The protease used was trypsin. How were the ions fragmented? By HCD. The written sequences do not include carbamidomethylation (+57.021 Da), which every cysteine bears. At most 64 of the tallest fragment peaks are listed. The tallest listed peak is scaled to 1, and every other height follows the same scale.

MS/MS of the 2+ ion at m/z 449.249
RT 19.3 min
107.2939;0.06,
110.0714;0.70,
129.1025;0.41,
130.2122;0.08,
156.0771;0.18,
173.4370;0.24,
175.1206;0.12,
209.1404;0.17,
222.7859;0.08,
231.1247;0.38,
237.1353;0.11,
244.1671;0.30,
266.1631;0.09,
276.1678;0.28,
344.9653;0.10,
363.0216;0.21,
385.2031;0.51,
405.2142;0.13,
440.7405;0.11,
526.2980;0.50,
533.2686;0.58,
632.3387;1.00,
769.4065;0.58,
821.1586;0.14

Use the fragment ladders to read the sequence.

The neutral mass is 896.483 Da for the 2+ precursor at m/z 449.249.

y series, C-terminal residue first, counted from water plus a proton (19.018):
y1 175.1206: +156.1028 = R
y2 276.1678: +101.0472 = T
y3 405.2142: +129.0464 = E
y4 533.2686: +128.0544 = Q
y5 632.3387: +99.0701 = V
y6 769.4065: +137.0678 = H
Taking the last y ion from MH+ leaves 128.08 = K

So the match is KHVQETR, and its mass works out to 896.483 Da.

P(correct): 99%
Annotation:
ion	m/z
imm(H)	110.0714
y1	175.1206
HV-CO internal	209.1404
HV internal	237.1353
b2	266.1631
y2	276.1678
y6^2	385.2031
y3	405.2142
p-NH3^2	440.7405
y4	533.2686
y5	632.3387
y6	769.4065